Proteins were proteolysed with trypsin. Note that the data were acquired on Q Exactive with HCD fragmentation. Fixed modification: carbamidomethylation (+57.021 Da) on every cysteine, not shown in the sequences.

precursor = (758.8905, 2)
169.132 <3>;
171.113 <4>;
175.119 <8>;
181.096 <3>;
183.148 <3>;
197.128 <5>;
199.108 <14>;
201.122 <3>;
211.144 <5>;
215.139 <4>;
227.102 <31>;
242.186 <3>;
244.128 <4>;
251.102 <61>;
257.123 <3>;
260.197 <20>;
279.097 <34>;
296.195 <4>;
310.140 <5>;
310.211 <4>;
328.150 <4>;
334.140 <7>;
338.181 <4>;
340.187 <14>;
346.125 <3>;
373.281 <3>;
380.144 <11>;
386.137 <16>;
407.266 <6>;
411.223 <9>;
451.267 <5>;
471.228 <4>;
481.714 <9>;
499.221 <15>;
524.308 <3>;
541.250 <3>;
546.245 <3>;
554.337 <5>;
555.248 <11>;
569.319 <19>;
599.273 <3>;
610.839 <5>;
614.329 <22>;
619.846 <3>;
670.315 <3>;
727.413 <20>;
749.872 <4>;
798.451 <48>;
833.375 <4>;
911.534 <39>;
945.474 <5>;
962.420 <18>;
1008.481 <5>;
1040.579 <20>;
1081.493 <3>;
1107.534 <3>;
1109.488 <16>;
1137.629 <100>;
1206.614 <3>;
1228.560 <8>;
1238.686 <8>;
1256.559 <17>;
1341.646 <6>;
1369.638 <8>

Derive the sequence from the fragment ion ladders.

Neutral precursor mass: 1515.766 Da, from m/z 758.8905 at charge 2+.

We read the y series from the C-terminus, starting from water plus a proton (19.018):
y1 175.119: +156.101 = R
y2 338.181: +163.062 = Y
y3 451.267: +113.086 = L/I
y4 614.329: +163.062 = Y
y5 727.413: +113.084 = L/I
y6 798.451: +71.038 = A
y7 911.534: +113.083 = L/I
y8 1040.579: +129.045 = E
y9 1137.629: +97.050 = P
y10 1238.686: +101.057 = T
Delta mass, final y ion to intact peptide (MH+): 278.09 = a gap that could be D + Y, or M + M(+15.99)

b-ion series, N-terminus onward, starting at 1.007 (a proton):
b2 279.097: +278.090 = a gap that could be D + Y, or F + M, or M + M(+15.99)
b3 380.144: +101.047 = T

Result: [278.090]TPELALYLYR, incomplete where a mass is shown. Leu and Ile weigh the same, so both are written L.

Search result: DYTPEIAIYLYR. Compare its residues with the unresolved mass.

DY accounts for the 278.090 gap (calc. 278.090).
The whole peptide comes to 1515.761 Da, against 1515.766 measured.

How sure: almost certain, 99%
Assigned peaks: 1137.629 is y9, 251.102 is a2, 798.451 is y6, 911.534 is y7, 279.097 is b2, 227.102 is PE internal, 614.329 is y4, 1040.579 is y8, 727.413 is y5, 569.319 is y9++, 199.108 is TP internal, 340.187 is PEI internal, 380.144 is b3, 411.223 is PEIA internal, 1238.686 is y10, 175.119 is y1, 451.267 is y3, 610.839 is y10-H2O++, 310.140 is TPE-H2O internal, 171.113 is TP-CO internal, 328.150 is TPE internal, 338.181 is y2, 524.308 is PEIAI internal, 619.846 is y10++, 181.096 is TP-H2O internal